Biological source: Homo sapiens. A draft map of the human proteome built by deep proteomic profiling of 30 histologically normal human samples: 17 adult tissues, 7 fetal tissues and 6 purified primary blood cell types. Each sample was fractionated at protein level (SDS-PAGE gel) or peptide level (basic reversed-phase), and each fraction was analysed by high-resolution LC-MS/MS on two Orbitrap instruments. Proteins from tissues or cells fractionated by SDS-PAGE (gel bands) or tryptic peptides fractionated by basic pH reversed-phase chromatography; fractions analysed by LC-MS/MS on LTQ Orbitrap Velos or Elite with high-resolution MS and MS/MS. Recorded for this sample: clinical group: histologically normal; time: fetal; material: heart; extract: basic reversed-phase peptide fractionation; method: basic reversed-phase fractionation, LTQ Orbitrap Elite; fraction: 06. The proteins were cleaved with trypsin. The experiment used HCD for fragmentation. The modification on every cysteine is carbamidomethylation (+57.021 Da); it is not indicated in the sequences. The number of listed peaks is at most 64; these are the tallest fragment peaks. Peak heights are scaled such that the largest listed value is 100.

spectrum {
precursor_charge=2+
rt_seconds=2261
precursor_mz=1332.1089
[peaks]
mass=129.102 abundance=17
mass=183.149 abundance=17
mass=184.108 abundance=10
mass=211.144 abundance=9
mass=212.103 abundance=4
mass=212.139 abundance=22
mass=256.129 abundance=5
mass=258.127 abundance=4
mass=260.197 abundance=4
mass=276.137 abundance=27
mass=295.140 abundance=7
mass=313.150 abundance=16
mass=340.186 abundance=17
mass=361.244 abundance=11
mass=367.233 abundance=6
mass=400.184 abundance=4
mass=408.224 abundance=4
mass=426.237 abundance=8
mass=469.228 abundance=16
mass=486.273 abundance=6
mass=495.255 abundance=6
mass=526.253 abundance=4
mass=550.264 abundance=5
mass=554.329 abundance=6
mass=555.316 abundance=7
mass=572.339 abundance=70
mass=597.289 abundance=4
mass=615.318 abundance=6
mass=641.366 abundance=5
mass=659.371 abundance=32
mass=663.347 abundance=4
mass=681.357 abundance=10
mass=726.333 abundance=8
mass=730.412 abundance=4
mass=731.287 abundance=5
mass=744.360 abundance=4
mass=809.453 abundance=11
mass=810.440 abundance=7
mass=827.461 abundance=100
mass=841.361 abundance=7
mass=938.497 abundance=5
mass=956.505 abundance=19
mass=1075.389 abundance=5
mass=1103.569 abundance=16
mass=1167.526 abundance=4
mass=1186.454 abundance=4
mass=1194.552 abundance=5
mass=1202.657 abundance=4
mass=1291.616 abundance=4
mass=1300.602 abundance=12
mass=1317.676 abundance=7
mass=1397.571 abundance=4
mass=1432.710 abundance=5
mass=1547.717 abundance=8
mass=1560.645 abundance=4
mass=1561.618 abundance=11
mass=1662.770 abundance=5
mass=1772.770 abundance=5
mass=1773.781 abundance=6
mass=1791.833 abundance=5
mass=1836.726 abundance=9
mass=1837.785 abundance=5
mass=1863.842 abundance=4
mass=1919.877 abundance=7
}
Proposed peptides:
1. M(+15.99)KPIEEGAEDDDDVFEPASPNTLK - 0.99
PTMs: oxidation on M1; Formula: C113H175N27O45S; Precursor error: +2.9 ppm; Bond coverage: 17 of 23; From protein: Popeye domain-containing protein 1 (POPDC1, Q8NE79); Residues: 332-355; Residues the ladder does not order: M1-K2, P3-I4, G7-E9, P20-N21, L23-K24
Assigned peaks: 260.197 (y(2)+), 361.244 (y(3)+), 572.339 (y(5)+), 659.371 (y(6)+), 730.412 (y(7)+), 827.461 (y(8)+), 956.505 (y(9)+), 1103.569 (y(10)+), 1202.657 (y(11)+), 1317.676 (y(12)+), 1432.710 (y(13)+), 1547.717 (y(14)+), 1662.770 (y(15)+), 1919.877 (y(18)+), 1194.552 (y(22)++), 276.137 (b(2)+), 486.273 (b(4)+), 615.318 (b(5)+), 744.360 (b(6)+), 731.287 (b(13)++), 1560.645 (b(14)+), 1836.726 (b(16)+), 129.102 (y(1)-H2O+), 554.329 (y(5)-H2O+), 555.316 (y(5)-NH3+), 641.366 (y(6)-H2O+), 809.453 (y(8)-H2O+), 810.440 (y(8)-NH3+), 938.497 (y(9)-H2O+), 1773.781 (y(16)-H2O+), 212.139 (b(2)-CH4SO+), 258.127 (b(2)-H2O+), 1397.571 (b(13)-CH4SO+), 183.149 (PI-CO internal), 184.108 (PN-CO internal), 211.144 (PI internal), 212.103 (PN internal), 256.129 (PAS internal), 295.140 (PNT-H2O internal), 313.150 (PNT internal), 340.186 (PIE internal), 400.184 (SPNT internal), 426.237 (PNTL internal), 469.228 (PIEE internal), 526.253 (PIEEG internal), 597.289 (PIEEGA internal)